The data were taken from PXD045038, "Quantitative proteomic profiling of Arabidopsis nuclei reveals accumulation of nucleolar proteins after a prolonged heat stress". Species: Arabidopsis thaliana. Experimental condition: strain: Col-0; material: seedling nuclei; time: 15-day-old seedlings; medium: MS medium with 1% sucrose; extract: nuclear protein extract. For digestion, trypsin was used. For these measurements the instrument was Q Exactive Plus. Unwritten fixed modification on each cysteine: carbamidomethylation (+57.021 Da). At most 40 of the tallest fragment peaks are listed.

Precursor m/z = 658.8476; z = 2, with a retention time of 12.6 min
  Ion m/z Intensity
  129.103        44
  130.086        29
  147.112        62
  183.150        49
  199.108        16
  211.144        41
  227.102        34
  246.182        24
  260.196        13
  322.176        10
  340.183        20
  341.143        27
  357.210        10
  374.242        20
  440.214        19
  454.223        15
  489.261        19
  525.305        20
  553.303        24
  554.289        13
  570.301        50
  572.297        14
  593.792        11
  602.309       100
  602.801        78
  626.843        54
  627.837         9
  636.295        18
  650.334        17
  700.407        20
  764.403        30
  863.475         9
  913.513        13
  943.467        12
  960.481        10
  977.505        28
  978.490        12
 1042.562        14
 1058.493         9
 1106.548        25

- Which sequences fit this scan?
  LPENVKM(ox)DQVK
Assignment confidence: very high, 99%

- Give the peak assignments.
  602.309 -> y10++, 147.112 -> y1, 626.843 -> p-CH4SO++, 183.150 -> a2, 129.103 -> y1-H2O, 211.144 -> b2, 227.102 -> int. PE, 764.403 -> y6, 130.086 -> y1-NH3, 977.505 -> y8, 341.143 -> int. PEN, 1106.548 -> y9, 553.303 -> b5, 246.182 -> y2, 374.242 -> y3, 525.305 -> a5, 340.183 -> b3, 440.214 -> int. PENV, 489.261 -> y4, 636.295 -> y5, 650.334 -> p-NH3++, 199.108 -> int. PE-CO, 454.223 -> b4, 913.513 -> y8-CH4SO, 943.467 -> b8, 593.792 -> y10-NH3++, 322.176 -> b3-H2O, 357.210 -> y3-NH3, 960.481 -> y8-NH3, 863.475 -> y7

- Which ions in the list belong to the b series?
  b2, b3, b4, b5 and b8.

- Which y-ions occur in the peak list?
  y1, y2, y3, y4, y5, y6, y7, y8, y9 and y10.

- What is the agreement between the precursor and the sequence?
  Computed m/z 658.8476, giving 0.0 ppm error.